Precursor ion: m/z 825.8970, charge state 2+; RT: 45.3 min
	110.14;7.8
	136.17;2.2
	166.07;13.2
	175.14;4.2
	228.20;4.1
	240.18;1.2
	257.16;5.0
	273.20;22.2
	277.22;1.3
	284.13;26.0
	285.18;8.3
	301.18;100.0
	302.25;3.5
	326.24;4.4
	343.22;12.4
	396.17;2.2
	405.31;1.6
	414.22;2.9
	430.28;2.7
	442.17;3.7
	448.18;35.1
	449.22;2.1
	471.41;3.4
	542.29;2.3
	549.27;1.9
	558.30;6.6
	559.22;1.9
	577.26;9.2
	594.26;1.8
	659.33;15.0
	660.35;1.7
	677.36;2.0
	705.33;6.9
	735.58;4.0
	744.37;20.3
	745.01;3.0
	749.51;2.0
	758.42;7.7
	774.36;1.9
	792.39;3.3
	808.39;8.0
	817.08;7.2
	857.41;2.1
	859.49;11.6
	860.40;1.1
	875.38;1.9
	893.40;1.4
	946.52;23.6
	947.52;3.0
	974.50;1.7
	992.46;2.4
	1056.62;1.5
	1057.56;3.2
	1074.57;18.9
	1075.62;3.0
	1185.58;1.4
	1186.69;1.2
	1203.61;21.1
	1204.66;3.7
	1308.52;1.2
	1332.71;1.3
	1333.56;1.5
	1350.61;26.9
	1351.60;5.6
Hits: {"YHFEQSTVTSQPAR": 0.99}
Formula: C72H107N21O24; Calculated monoisotopic mass: 1649.7798 Da; Precursor error: -0.2 ppm; Bond coverage: 12 of 13; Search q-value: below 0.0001; Measured neutral mass: 1649.779 Da
Matched peaks: 301.18 b2+, 448.18 b3+, 1350.61 y12+, 284.13 b2-NH3+, 946.52 y9+, 273.20 a2+, 1203.61 y11+, 744.37 y13++, 1074.57 y10+, 659.33 y6+, 343.22 y3+, 859.49 y8+, 577.26 b4+, 110.14 imm(H), 758.42 y7+, 817.08 p-H2O++, 705.33 b5+, 558.30 y5+, 1351.60 y12+ 13C, 326.24 y3-NH3+, 175.14 y1+, 228.20 y2-H2O+, 1204.66 y11+ 13C, 471.41 y4+, 792.39 b6+, 1057.56 y10-NH3+, 947.52 y9+ 13C, 992.46 b8+, 449.22 b3+ 13C, 774.36 b6-H2O+, 875.38 b7-H2O+, 660.35 y6+ 13C, 1185.58 y11-H2O+, 893.40 b7+, 1332.71 y12-H2O+, 1186.69 y11-H2O+ 13C, 860.40 y8+ 13C

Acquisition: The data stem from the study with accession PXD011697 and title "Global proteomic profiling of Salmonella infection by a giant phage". Conditions of this sample: organism: Salmonella enterica serovar Typhimurium; material: cells; medium: M9CA medium with glucose. The protein sample was treated with trypsin for digestion. Acquisition was done on Orbitrap Fusion Lumos. Fragment masses are of low resolution, good to about 0.5 m/z.